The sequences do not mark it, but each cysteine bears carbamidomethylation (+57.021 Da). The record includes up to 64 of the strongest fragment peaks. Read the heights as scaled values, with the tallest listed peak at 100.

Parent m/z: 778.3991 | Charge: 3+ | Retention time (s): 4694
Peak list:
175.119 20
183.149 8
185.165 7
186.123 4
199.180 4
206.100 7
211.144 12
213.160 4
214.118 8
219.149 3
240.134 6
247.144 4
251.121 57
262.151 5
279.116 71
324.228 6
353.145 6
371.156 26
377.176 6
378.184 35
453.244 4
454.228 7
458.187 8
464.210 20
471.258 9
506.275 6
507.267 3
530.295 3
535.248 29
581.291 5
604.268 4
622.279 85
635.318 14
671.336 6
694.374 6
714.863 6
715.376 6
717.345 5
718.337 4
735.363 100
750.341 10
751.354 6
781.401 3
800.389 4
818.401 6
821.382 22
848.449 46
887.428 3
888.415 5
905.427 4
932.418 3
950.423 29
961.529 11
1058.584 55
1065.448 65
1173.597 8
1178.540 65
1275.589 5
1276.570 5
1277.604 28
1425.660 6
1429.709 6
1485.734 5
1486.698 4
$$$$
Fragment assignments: y1 at 175.119; PL-CO internal at 183.149; VN-CO internal at 186.123; PL internal at 211.144; VN internal at 214.118; b3-H2O at 240.134; PLI internal at 324.228; PGTD internal at 371.156; y3 at 377.176; b5-H2O at 453.244; b5-NH3 at 454.228; y4 at 464.210; b5 at 471.258; y5 at 535.248; PGTDPL internal at 581.291; y6-H2O at 604.268; y6 at 622.279; b7 at 671.336; y14^2 at 714.863; y7-H2O at 717.345; y7-NH3 at 718.337; y7 at 735.363; b8-H2O at 800.389; b8 at 818.401; y8 at 848.449; b9-H2O at 887.428; b9-NH3 at 888.415; b9 at 905.427; y9 at 961.529; y10 at 1058.584; y11 at 1173.597; b13 at 1275.589; b15 at 1485.734
Ranking:
* GTVNVAEFSPGTDPLILSASSDR: 90%
Modified residues: none; Precursor error: +8.9 ppm; Matched intensity: 51%; Backbone bonds with an ion: 14 of 22; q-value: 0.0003; Taxon: Sordaria macrospora; Stretches of unproven order: G1-V5, A6-E7, P10-T12, S21-D22

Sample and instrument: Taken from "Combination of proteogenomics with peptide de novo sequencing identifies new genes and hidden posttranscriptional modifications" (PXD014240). Organism of origin: Sordaria macrospora. The sample: strain: R19027 (wild type); genotype: wild type; genome: PRJNA391581; material: mycelium; time: 7 days; medium: BMM liquid medium; method: trypsin digestion, pH 8. Cleavage enzyme: trypsin.